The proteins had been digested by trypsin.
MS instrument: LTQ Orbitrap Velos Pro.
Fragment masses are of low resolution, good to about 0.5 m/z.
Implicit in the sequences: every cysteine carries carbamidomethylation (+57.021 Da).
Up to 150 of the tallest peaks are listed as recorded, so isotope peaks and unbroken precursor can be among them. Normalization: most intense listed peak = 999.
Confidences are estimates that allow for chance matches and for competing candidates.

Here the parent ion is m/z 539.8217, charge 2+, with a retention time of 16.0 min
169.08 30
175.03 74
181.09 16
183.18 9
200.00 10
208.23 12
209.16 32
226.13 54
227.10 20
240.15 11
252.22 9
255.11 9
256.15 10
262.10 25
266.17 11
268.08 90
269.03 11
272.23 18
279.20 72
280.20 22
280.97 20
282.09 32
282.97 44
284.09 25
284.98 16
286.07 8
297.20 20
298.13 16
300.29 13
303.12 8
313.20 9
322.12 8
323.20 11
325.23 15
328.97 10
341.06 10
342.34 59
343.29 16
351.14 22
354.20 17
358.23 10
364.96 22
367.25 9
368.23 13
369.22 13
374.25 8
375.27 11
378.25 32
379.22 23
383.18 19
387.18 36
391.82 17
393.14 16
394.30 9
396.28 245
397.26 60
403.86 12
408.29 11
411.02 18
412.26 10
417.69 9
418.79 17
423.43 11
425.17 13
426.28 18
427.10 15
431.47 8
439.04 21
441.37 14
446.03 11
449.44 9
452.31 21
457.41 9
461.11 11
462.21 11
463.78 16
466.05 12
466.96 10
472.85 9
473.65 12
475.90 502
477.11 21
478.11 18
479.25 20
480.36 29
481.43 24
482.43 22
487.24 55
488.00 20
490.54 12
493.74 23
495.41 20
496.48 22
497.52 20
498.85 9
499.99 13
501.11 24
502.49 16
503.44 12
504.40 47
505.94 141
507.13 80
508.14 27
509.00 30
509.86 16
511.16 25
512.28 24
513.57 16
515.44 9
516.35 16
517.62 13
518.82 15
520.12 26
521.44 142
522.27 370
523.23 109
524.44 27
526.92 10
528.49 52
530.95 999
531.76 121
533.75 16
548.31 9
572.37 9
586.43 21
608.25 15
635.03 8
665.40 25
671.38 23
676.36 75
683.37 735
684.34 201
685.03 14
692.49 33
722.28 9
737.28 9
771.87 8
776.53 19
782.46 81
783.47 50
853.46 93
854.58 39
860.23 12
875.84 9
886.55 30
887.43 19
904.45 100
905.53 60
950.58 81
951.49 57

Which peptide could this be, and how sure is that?
KPAVPAKPDR - 99%

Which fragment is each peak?
175.03 → y1
387.18 → y3
683.37 → y6
782.46 → y7
853.46 → y8
950.58 → y9
475.90 → y9^2+
226.13 → b2
396.28 → b4
692.49 → b7
904.45 → b9
665.40 → y6-H2O
209.16 → b2-NH3
279.20 → b3-H2O
378.25 → b4-H2O
886.55 → b9-H2O
530.95 → precursor-H2O^2+
397.26 → b4 13C
684.34 → y6 13C
783.47 → y7 13C
854.58 → y8 13C
887.43 → b9-H2O 13C
905.53 → b9 13C
951.49 → y9 13C